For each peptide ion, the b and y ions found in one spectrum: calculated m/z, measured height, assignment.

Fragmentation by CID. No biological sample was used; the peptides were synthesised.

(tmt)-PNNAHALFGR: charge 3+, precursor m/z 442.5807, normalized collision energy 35
175.119 / 123 <y1>
232.140 / 35 <y2>
327.223 / 35 <b1>
350.698 / 315 <y6^2+>
379.209 / 245 <y3>
382.206 / 876 <b5^2+>
386.217 / 123 <y7^2+>
417.725 / 579 <b6^2+>
474.267 / 140 <b7^2+>
492.293 / 579 <y4>
500.260 / 70 <y9^2+>
547.801 / 88 <b8^2+>
555.309 / 315 <b3>
563.330 / 999 <y5>
576.312 / 140 <b9^2+>
626.346 / 736 <b4>
700.389 / 210 <y6>

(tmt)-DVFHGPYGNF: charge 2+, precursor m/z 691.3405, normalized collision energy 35
345.197 / 60 <b1>
393.211 / 90 <b5^2+>
441.737 / 40 <b6^2+>
444.266 / 90 <b2>
500.214 / 10 <y4>
523.269 / 200 <b7^2+>
551.780 / 230 <b8^2+>
591.334 / 190 <b3>
597.267 / 100 <y5>
608.801 / 999 <b9^2+>
654.288 / 280 <y6>
728.393 / 440 <b4>
785.414 / 210 <b5>
791.347 / 80 <y7>
938.416 / 30 <y8>
1037.484 / 30 <y9>
1102.552 / 10 <b8>

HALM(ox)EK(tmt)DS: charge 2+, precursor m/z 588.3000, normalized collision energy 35
209.103 / 457 <b2>
322.187 / 171 <b3>
427.710 / 57 <y5^2+>
469.223 / 200 <b4>
478.265 / 228 <b6^2+>
519.771 / 86 <y7^2+>
535.779 / 999 <b7^2+>
578.335 / 314 <y3>
707.377 / 228 <y4>
854.413 / 257 <y5>
967.497 / 599 <y6>
1038.534 / 114 <y7>

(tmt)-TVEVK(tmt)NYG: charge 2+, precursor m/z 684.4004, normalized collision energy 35
239.103 / 10 <y2>
331.218 / 210 <b1>
430.286 / 170 <b2>
469.761 / 20 <y6^2+>
508.331 / 330 <b5^2+>
519.295 / 30 <y7^2+>
559.329 / 450 <b3>
565.353 / 729 <b6^2+>
646.884 / 999 <b7^2+>
658.397 / 350 <b4>
710.403 / 270 <y4>
809.472 / 360 <y5>
938.514 / 310 <y6>
1015.655 / 20 <b5>
1037.583 / 310 <y7>
1129.698 / 10 <b6>

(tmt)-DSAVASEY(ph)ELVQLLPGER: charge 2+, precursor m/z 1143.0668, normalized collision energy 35
345.197 / 90 <b1>
432.229 / 70 <b2>
458.236 / 999 <y4>
503.266 / 260 <b3>
512.811 / 50 <y9^2+>
571.320 / 260 <y5>
577.332 / 30 <y10^2+>
602.335 / 330 <b4>
673.372 / 310 <b5>
684.404 / 190 <y6>
698.847 / 60 <y11^2+>
760.404 / 190 <b6>
763.369 / 80 <y12^2+>
812.462 / 579 <y7>
842.403 / 80 <y14^2+>
889.446 / 140 <b7>
891.937 / 170 <y15^2+>
911.531 / 330 <y8>
927.456 / 100 <y16^2+>
970.972 / 90 <y17^2+>
1024.615 / 280 <y9>
1132.476 / 10 <b8>
1153.658 / 60 <y10>
1261.519 / 160 <b9>
1374.603 / 250 <b10>
1396.687 / 190 <y11>
1473.671 / 310 <b11>
1525.730 / 90 <y12>
1601.730 / 200 <b12>
1612.762 / 300 <y13>
1683.799 / 370 <y14>
1714.814 / 260 <b13>
1782.867 / 90 <y15>
1827.898 / 470 <b14>
1853.904 / 70 <y16>
1924.951 / 10 <b15>
1940.937 / 230 <y17>
1981.972 / 20 <b16>

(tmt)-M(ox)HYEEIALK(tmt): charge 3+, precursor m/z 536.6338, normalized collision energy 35
339.168 / 20 <b3^2+>
376.276 / 310 <y1>
377.206 / 60 <b1>
403.689 / 80 <b4^2+>
468.210 / 10 <b5^2+>
489.360 / 330 <y2>
514.265 / 50 <b2>
524.752 / 300 <b6^2+>
560.271 / 40 <b7^2+>
560.397 / 999 <y3>
616.813 / 110 <b8^2+>
673.481 / 50 <y4>
677.328 / 10 <b3>
802.524 / 30 <y5>
806.370 / 10 <b4>
935.413 / 20 <b5>

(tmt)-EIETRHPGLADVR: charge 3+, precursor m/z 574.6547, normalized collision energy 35
175.119 / 10 <y1>
274.187 / 210 <y2>
429.748 / 10 <b5^2+>
498.277 / 20 <b6^2+>
561.312 / 70 <y10^2+>
601.339 / 50 <b3>
724.888 / 999 <b11^2+>
727.410 / 10 <y7>

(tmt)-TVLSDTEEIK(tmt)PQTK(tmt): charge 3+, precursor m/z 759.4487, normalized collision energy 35
303.195 / 20 <y3^2+>
331.218 / 70 <b1>
376.276 / 70 <y1>
430.286 / 110 <b2>
477.323 / 90 <y2>
530.350 / 170 <y5^2+>
543.370 / 100 <b3>
586.892 / 160 <y6^2+>
605.382 / 20 <y3>
630.402 / 50 <b4>
651.413 / 190 <y7^2+>
702.435 / 999 <y4>
715.935 / 30 <y8^2+>
745.429 / 450 <b5>
766.458 / 230 <y9^2+>
787.956 / 919 <b10^2+>
823.972 / 70 <y10^2+>
846.477 / 40 <b6>
867.488 / 180 <y11^2+>
900.511 / 70 <b12^2+>
924.030 / 230 <y12^2+>
951.035 / 50 <b13^2+>
973.564 / 170 <y13^2+>
975.520 / 100 <b7>
1059.693 / 509 <y5>
1104.562 / 160 <b8>
1172.777 / 10 <y6>
1217.646 / 90 <b9>
1574.904 / 20 <b10>

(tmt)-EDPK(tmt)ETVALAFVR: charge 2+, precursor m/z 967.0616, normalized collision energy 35
359.213 / 20 <b1>
474.240 / 140 <b2>
664.877 / 30 <b8^2+>
676.414 / 10 <y6>
721.419 / 50 <b9^2+>
730.445 / 999 <y11^2+>
756.937 / 60 <b10^2+>
787.959 / 30 <y12^2+>
830.472 / 40 <b11^2+>
876.530 / 40 <y8>
880.006 / 20 <b12^2+>
928.550 / 10 <b4>
1005.573 / 20 <y9>
1057.593 / 20 <b5>
1459.883 / 180 <y11>
1574.910 / 10 <y12>
1759.004 / 10 <b12>

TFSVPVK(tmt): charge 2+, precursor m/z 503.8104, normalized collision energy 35
249.123 / 50 <b2>
336.155 / 40 <b3>
376.276 / 30 <y1>
435.224 / 210 <b4>
475.344 / 50 <y2>
572.397 / 999 <y3>
631.345 / 20 <b6>
671.465 / 20 <y4>
758.497 / 90 <y5>

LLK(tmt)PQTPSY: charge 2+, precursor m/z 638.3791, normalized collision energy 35
269.113 / 40 <y2>
366.166 / 410 <y3>
455.800 / 50 <b6^2+>
467.214 / 110 <y4>
504.326 / 20 <b7^2+>
525.295 / 180 <y7^2+>
547.842 / 160 <b8^2+>
581.837 / 50 <y8^2+>
584.433 / 999 <b3>
595.272 / 20 <y5>
692.325 / 789 <y6>
809.545 / 100 <b5>
910.592 / 599 <b6>
1049.583 / 40 <y7>

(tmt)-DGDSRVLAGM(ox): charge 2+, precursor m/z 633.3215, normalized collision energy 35
345.197 / 62 <b1>
486.769 / 125 <b7^2+>
517.246 / 999 <b3>
522.288 / 125 <b8^2+>
550.799 / 62 <b9^2+>
604.278 / 62 <b4>
749.397 / 562 <y7>

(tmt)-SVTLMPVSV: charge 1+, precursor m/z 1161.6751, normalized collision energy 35
416.271 / 40 <b2>
517.318 / 160 <b3>
630.402 / 440 <b4>
761.443 / 999 <b5>
858.496 / 30 <b6>
957.564 / 210 <b7>
1044.596 / 140 <b8>